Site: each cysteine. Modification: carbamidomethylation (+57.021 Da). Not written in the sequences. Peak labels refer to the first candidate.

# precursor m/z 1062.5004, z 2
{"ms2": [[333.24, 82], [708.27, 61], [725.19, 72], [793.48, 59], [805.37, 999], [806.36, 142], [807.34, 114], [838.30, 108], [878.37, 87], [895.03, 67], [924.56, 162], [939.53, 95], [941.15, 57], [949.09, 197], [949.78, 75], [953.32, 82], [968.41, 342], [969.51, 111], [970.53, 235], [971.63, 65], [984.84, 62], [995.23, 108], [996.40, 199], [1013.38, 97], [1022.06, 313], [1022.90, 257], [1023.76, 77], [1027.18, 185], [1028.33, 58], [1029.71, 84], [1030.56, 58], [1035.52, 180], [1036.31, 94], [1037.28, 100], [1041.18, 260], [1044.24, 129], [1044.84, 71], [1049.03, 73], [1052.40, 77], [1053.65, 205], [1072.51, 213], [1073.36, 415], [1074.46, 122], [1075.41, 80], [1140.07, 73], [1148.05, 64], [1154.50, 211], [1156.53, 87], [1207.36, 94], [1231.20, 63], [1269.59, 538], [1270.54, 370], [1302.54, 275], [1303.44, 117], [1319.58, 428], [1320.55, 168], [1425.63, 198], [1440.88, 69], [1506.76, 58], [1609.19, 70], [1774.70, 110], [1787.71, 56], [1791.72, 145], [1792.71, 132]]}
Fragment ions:
ion	m/z
y3+ +GEK	333.24
y6+ +EFV	708.27
y7+ +P	805.37
y8+ +Y	968.41
y9+ +W	1154.50
y10+ +D	1269.59
y12+ +GV	1425.63
b9+	970.53
b10+ +W	1156.53
b11+ +Y	1319.58
b15+	1791.72
b8-NH3+	838.30
b9-NH3+	953.32
b11-NH3+	1302.54
b15-NH3+	1774.70
prec-H2O++	1053.65
y7+ 13C	806.36
y8+ 13C	969.51
b9+ 13C	971.63
y10+ 13C	1270.54
b11-NH3+ 13C	1303.44
b11+ 13C	1320.55
b15+ 13C	1792.71
Proposed sequence: LIENNDGVDWYPEFVGEK - 0.90
Mods: none | Molecular formula: C97H138N22O32 | Theoretical neutral mass: 2122.9848 Da | Error: +0.7 ppm | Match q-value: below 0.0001 | Measured neutral mass: 2122.986 Da

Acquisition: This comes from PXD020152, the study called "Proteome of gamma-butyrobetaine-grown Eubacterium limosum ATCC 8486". Organism(s): Eubacterium limosum. Recorded for this sample: strain: ATCC 8486; genome: CP019962.1; material: cells; treatment: gamma-butyrobetaine as growth substrate; dose: 50 mM; medium: defined anaerobic low salt medium. The proteins had been digested by trypsin. The data come from Orbitrap Fusion. Low-resolution MS/MS; allow 0.5 m/z on fragment masses.